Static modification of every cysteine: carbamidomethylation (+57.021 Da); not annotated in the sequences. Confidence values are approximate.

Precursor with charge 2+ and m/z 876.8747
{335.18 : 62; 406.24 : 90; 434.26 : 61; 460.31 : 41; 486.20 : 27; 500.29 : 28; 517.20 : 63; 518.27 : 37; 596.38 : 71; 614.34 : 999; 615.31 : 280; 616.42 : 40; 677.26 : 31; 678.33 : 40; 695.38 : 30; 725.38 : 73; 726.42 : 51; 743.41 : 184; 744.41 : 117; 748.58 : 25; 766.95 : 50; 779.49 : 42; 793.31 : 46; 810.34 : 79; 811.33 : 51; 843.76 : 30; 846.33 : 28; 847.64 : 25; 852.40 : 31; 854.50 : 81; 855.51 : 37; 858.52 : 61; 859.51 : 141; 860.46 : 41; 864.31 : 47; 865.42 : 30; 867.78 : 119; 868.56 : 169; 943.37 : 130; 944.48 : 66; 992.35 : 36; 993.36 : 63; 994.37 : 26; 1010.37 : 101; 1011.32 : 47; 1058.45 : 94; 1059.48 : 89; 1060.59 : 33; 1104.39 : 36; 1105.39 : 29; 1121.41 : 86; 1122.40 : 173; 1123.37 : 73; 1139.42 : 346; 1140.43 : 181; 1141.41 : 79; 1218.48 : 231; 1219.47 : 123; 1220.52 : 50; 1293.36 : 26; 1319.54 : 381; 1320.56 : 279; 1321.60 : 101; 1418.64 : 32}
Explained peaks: 460.31 (y4), 614.34 (y6 +PG), 743.41 (y7 +E), 943.37 (y9 +AE), 1058.45 (y10 +D), 1218.48 (y11 +C), 1319.54 (y12 +T), 1418.64 (y13 +V), 766.95 (y14^2 +N), 335.18 (b3 +YGN), 434.26 (b4 +V), 695.38 (b6 +TC), 810.34 (b7 +D), 1010.37 (b9 +AE), 1139.42 (b10 +E), 1293.36 (b12 +PG), 500.29 (y5-NH3), 596.38 (y6-H2O), 725.38 (y7-H2O), 677.26 (b6-H2O), 678.33 (b6-NH3), 793.31 (b7-NH3), 864.31 (b8-NH3), 992.35 (b9-H2O), 993.36 (b9-NH3), 1121.41 (b10-H2O), 1122.40 (b10-NH3), 406.24 (a4), 867.78 (parent-H2O^2), 615.31 (y6+i), 811.33 (b7+i), 865.42 (b8-NH3+i), 944.48 (y9+i), 994.37 (b9-NH3+i), 1011.32 (b9+i), 1123.37 (b10-NH3+i), 1140.43 (b10+i), 1320.56 (y12+i)
Peptide: YGNVTCDAEEPGPSEK, firm
Elemental formula: C72H109N19O30S; Monoisotopic mass: 1751.7308 Da; Precursor error: +2.3 ppm; Share of listed intensity explained: 75%; Cleavages seen: 9 of 15; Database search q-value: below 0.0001; Order not fixed by the main ion series: Y1-G2, A8-E9, P11-G12, P13-K16

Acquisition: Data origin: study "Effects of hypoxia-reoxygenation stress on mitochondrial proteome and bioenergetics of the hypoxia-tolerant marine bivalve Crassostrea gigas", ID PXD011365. The sample derives from Magallana gigas. Digest: trypsin. MS2 resolution: low (0.5 m/z tolerance).